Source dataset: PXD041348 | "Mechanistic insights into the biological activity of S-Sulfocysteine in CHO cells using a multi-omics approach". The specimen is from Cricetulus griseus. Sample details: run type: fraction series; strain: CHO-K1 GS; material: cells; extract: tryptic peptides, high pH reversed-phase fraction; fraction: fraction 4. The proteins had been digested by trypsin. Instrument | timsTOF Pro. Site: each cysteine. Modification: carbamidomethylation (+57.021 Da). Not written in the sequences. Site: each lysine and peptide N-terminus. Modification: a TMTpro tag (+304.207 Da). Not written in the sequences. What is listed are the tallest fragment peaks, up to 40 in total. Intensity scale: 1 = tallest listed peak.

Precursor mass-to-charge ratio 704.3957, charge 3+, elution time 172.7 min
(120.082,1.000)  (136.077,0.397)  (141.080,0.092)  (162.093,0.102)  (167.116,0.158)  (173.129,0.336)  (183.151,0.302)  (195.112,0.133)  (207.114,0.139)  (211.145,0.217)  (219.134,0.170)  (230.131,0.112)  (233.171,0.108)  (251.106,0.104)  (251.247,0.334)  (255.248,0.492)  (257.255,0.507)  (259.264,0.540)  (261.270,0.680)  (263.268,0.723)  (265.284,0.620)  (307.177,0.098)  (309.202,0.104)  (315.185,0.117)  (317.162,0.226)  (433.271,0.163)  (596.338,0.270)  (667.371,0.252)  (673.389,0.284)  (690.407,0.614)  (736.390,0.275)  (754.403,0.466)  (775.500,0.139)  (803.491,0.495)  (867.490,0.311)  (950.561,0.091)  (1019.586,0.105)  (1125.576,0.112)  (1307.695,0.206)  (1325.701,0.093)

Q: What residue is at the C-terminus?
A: L/I, that is, leucine or isoleucine.

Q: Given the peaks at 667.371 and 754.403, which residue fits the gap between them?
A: They sit 87.032 apart, and that matches serine (S) (residue mass 87.032).

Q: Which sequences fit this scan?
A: QYASLTGTQALPPLFSL (confident, 99%)

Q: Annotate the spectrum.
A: immonium F 120.082 | immonium Y 136.077 | y2 219.134 | b1 433.271 | b2 596.338 | b3 667.371 | y6 673.389 | b4-18 736.390 | b4 754.403 | b5 867.490 | b10-18 1307.695 | b10 1325.701

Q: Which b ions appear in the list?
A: b1, b2, b3, b4, b5 and b10.

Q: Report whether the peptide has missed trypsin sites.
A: None present.

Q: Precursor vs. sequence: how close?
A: m/z (calc) = 704.3951; error = +0.8 ppm.